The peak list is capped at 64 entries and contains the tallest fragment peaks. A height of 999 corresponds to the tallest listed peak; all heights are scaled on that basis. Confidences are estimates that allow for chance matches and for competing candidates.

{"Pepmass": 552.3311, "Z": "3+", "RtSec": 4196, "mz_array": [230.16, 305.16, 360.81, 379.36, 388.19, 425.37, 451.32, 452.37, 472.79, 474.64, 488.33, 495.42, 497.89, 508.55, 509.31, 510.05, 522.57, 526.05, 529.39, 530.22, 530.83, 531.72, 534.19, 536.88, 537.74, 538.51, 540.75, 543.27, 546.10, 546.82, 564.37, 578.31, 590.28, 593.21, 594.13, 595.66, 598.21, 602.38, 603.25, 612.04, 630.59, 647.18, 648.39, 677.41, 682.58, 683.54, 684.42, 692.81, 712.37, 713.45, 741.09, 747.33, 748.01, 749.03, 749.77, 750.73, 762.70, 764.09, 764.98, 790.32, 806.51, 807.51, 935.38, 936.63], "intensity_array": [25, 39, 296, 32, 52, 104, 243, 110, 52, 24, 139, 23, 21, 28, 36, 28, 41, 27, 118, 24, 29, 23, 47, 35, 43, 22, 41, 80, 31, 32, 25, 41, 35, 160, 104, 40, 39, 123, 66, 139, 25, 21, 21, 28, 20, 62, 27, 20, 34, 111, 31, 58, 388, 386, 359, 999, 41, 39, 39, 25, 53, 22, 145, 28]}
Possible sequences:
#1 (+304.21)-C(+57.02)LVEELRK(+304.21): secure, 98%
Calculated mass: 1653.9733 Da
Mass error: -1.1 ppm
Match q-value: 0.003
Residues whose order the peaks leave open: C1-L2, L6-R7
Matched peaks: 360.81 = y3++, 425.37 = y4++, 451.32 = y1, 578.31 = b2, 677.41 = b3, 806.51 = b4, 807.51 = b4 isotope, 935.38 = b5

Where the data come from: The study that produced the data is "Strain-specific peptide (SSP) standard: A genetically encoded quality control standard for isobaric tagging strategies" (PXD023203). The sample analysed here came from Mus musculus. Conditions of this sample: material: liver; mixed channels: liver from 8 mouse strains (129S1/SvImJ, A/J, C57BL/6J, CAST/EiJ, NOD/ShiLtJ, NZO/HlLtJ, PWK/PhJ, WSB/EiJ). Enzyme: trypsin. Spectra from Orbitrap Eclipse, fragmentation method CID. Fragment tolerance: 0.5 m/z.